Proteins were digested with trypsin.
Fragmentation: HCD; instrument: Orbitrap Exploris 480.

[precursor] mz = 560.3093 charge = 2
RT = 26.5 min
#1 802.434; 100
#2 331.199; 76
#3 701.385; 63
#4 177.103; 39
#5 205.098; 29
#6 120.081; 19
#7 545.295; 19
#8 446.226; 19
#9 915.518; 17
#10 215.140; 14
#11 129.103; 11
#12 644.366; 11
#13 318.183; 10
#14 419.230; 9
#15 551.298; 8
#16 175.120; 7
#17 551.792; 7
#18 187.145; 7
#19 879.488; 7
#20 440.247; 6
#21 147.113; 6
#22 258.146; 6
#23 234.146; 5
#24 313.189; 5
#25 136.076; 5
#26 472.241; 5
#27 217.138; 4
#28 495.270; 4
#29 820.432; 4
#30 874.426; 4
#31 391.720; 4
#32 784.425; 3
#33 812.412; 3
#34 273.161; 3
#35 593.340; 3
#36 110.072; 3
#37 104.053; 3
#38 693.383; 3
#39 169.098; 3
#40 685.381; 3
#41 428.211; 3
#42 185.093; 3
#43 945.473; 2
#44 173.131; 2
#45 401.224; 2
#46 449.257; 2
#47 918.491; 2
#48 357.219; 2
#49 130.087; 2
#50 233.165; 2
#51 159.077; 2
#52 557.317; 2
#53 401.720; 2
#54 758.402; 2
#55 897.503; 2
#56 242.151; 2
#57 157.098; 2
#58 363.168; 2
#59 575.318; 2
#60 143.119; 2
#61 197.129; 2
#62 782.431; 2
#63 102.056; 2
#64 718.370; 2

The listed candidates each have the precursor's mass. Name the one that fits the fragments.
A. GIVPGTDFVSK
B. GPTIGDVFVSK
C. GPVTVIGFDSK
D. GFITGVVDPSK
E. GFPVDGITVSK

Answer: D
Matching b and y ions: 2 for A, 2 for B, 2 for C, 14 for D and 5 for E.

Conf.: 99%
Annotated peaks: 802.434: y8; 331.199: y3; 701.385: y7; 177.103: a2; 205.098: b2; 120.081: Imm-F; 545.295: y5; 446.226: y4; 915.518: y9; 215.140: int. IT; 129.103: y1-H2O; 644.366: y6; 318.183: b3; 419.230: b4; 551.298: parent-H2O++; 551.792: parent-NH3++; 187.145: int. IT-CO; 147.113: y1; 258.146: int. TGV; 234.146: y2; 313.189: y3-H2O; 784.425: y8-H2O; 428.211: y4-H2O; 185.093: int. PS; 401.224: b4-H2O; 449.257: y9-H2O++; 130.087: y1-NH3; 159.077: int. TG; 401.720: y8++; 897.503: y9-H2O; 157.098: int. GV; 575.318: b6; 197.129: int. IT-H2O